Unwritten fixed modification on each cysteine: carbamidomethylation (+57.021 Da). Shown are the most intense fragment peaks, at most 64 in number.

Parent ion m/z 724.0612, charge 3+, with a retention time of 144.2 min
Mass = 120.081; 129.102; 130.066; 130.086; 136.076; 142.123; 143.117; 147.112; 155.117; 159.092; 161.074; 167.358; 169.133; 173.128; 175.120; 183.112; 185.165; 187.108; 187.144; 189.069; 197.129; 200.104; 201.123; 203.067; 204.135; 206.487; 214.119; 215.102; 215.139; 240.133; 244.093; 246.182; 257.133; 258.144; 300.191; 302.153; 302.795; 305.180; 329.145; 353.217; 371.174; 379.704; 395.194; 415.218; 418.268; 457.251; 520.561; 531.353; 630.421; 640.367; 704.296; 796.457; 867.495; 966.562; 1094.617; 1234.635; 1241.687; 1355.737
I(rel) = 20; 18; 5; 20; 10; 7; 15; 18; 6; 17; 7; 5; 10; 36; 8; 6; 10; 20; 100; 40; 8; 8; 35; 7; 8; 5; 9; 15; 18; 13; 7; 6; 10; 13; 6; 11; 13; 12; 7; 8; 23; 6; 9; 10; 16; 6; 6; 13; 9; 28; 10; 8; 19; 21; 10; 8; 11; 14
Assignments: 147.112 = y1, 246.182 = y2, 640.367 = y6, 796.457 = y7, 867.495 = y8, 966.562 = y9, 1094.617 = y10, 1241.687 = y11, 1355.737 = y12, 189.069 = b2, 302.153 = b3, 129.102 = y1-H2O, 130.086 = y1-NH3, 300.191 = y3-NH3, 371.174 = b4-H2O, 161.074 = a2, 240.133 = int(GIS-H2O), 258.144 = int(GIS), 329.145 = int(DVN), 415.218 = int(SIVD), 120.081 = imm. F
Top hit: MGISIVDVNFQVARPPEAVK - 99%
Monoisotopic mass: 2169.1616 Da | Error: +0.1 ppm | Matched intensity: 39% | Backbone bonds with an ion: 11 of 19 | From protein: Protein HflK (hflK, B4F268) | Location: 231-250 | Species: Proteus mirabilis | Observed mass: 2169.162 Da | Order taken from the database: M1-G2, S4-V8, P15-A18

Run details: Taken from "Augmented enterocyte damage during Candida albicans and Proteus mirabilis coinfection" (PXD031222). Species in the dataset: Candida albicans and Proteus mirabilis HI4320. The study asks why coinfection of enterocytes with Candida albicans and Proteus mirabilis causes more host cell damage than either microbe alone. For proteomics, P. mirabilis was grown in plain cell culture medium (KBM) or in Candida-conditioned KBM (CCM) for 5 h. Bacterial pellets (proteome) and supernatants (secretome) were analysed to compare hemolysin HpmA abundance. Recorded for this sample: strain: HI4320; medium: KBM cell culture medium; treatment: none (unconditioned medium); time: 5 h. The proteins had been digested by trypsin. The data come from Q Exactive HF.